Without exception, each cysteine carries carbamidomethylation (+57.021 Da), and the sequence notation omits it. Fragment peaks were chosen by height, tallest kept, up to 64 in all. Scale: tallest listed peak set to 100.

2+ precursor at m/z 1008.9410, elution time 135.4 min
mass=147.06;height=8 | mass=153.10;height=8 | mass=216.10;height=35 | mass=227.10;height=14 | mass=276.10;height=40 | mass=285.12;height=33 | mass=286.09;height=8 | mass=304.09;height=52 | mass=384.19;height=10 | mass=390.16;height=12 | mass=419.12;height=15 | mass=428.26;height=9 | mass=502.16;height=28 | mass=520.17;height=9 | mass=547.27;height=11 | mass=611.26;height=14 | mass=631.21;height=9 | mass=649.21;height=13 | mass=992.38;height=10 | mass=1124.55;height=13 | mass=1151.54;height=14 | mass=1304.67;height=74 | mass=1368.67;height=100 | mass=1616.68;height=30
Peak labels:
147.06: a1
227.10: int. EP
276.10: a2
286.09: b2-H2O
304.09: b2
419.12: b3
502.16: b4-H2O
520.17: b4
611.26: y5
631.21: b5-H2O
649.21: b5
1124.55: y10
1304.67: y12-CH4SO
1368.67: y12
Interpretation: [Carbamyl]-MEDTEPFSAELLSAM[Oxidation]MR
Confidence: 0.20
Lower-ranked matches: [Carbamyl]-MEDTEPFSAELLSAMM[Oxidation]R 0.20
Same sequence; the site is what is uncertain.
Measured neutral mass: 2015.867 Da

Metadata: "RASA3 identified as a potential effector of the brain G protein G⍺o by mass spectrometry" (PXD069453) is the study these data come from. The biological source of the sample is Mus musculus. Experimental condition: material: whole brain lysate immunoprecipitate; treatment: anti-Gαo IP, GTPγS; dose: 100 µM nucleotide; extract: gel plug in-gel tryptic digest. The proteins were cleaved with trypsin. What were the spectra measured on? Q Exactive Plus.